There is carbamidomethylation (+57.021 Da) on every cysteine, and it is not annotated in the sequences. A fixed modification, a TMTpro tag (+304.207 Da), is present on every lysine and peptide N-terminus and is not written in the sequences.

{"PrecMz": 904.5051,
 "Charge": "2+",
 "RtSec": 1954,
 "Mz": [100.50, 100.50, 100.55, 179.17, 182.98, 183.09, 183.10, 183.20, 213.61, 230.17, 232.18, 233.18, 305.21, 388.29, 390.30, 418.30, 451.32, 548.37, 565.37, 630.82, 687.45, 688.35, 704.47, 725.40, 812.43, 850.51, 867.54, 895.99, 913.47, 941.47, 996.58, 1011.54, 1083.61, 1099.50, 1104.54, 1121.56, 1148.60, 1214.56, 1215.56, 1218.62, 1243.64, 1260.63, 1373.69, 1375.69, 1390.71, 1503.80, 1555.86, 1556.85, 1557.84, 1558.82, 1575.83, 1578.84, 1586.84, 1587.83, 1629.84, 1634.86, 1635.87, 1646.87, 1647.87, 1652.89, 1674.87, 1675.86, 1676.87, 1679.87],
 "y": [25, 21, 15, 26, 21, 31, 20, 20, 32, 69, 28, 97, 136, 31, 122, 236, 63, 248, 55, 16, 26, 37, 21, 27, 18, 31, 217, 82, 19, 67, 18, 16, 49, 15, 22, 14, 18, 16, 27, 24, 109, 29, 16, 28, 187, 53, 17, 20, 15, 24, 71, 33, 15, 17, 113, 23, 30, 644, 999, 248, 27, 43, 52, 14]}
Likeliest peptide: LFCSEYRPK (very high)
Chemical formula: C70[13C]14H132N16[15N]4O21S
Calculated monoisotopic mass: 1806.9948 Da
Precursor error: +0.5 ppm
Explained intensity: 37%
Bond coverage: 8 of 8
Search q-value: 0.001
Precursor neutral mass: 1806.996 Da
Specificity: one end was not made by the enzyme
Order not shown by the fragments: none
Peak annotations: tag ion = 305.21 | a1 = 390.30 | b1 = 418.30 | y1 = 451.32 | y2 = 548.37 | b2 = 565.37 | b7^2+ = 630.82 | y3-17 = 687.45 | y3 = 704.47 | b3 = 725.40 | b4 = 812.43 | y4-17 = 850.51 | y4 = 867.54 | parent-17^2+ = 895.99 | a5 = 913.47 | b5 = 941.47 | y5 = 996.58 | y6 = 1083.61 | b6 = 1104.54 | y7 = 1243.64 | b7 = 1260.63 | y8-17 = 1373.69 | y8 = 1390.71

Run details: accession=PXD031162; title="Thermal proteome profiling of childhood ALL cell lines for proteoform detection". The origin of the sample is Homo sapiens. Recorded for this sample: material: cells; health: childhood B cell precursor acute lymphoblastic leukemia; extract: soluble protein after heat treatment; fraction: 56. The digest was prepared with trypsin. Spectra from Q Exactive HF, fragmentation method HCD.